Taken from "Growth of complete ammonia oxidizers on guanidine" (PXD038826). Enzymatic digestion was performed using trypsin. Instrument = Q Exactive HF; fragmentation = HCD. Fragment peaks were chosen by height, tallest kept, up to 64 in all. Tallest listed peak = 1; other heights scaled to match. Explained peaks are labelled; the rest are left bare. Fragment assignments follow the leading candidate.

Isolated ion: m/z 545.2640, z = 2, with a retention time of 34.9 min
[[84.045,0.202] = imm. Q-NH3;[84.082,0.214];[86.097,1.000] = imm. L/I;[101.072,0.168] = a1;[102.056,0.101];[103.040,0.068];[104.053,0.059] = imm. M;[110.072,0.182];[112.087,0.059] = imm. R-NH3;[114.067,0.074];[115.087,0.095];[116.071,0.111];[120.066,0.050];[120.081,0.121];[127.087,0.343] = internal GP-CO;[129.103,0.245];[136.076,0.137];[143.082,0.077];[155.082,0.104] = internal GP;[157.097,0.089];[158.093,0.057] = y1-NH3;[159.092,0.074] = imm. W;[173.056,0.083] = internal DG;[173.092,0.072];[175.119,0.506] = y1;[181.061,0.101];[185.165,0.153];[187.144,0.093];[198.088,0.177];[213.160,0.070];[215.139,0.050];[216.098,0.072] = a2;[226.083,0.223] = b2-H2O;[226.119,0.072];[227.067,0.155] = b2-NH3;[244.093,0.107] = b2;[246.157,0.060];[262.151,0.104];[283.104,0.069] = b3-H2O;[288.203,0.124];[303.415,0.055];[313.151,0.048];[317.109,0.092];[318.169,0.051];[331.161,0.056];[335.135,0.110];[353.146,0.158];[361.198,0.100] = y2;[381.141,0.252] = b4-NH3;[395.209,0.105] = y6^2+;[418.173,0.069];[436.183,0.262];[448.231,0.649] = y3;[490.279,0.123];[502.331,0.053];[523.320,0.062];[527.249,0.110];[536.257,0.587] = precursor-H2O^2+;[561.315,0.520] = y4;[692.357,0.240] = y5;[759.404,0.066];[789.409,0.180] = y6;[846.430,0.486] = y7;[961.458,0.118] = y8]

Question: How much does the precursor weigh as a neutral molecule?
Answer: 1088.513 Da; that is (m/z − 1.00728) times 2.

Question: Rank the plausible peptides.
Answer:
1) QDGPMLSWR, probability 0.99

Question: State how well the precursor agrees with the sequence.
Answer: The expected m/z is 545.2609, making the error +5.6 ppm.

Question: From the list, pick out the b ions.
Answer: b2.